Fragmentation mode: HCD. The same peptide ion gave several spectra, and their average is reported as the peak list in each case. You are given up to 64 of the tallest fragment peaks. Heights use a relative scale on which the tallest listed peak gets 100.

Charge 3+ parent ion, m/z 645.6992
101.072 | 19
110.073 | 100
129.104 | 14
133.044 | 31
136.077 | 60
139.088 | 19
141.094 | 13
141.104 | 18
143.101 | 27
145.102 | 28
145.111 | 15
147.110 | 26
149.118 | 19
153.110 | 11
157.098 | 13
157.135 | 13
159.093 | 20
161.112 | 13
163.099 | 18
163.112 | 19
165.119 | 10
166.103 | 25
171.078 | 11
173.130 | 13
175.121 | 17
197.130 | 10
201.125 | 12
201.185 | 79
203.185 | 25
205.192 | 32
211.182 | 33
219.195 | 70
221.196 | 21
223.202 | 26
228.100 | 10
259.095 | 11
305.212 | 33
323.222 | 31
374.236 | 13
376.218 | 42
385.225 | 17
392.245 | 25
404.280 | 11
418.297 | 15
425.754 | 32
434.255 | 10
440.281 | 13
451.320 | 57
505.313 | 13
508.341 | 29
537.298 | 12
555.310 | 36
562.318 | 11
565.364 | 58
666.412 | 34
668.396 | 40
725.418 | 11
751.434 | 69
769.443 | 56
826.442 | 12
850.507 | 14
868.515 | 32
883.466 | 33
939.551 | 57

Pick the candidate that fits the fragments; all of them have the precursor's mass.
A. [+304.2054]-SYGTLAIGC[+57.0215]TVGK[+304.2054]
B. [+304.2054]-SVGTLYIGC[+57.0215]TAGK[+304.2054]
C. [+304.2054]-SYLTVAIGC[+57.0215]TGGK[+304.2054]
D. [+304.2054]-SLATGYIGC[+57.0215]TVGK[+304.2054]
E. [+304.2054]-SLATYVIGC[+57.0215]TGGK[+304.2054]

C, sequence [+304.2054]-SYLTVAIGC[+57.0215]TGGK[+304.2054].

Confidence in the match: confident
Annotation:
  751.434 b4-H2O
  136.077 immonium Y
  565.364 y3
  451.320 y1
  939.551 b6
  769.443 b4
  668.396 b3
  555.310 b2
  666.412 y4
  883.466 y6
  305.212 intact tag
  868.515 b5
  133.044 immonium C(cam)
  508.341 y2
  392.245 b1
  850.507 b5-H2O
  537.298 b2-H2O
  826.442 y5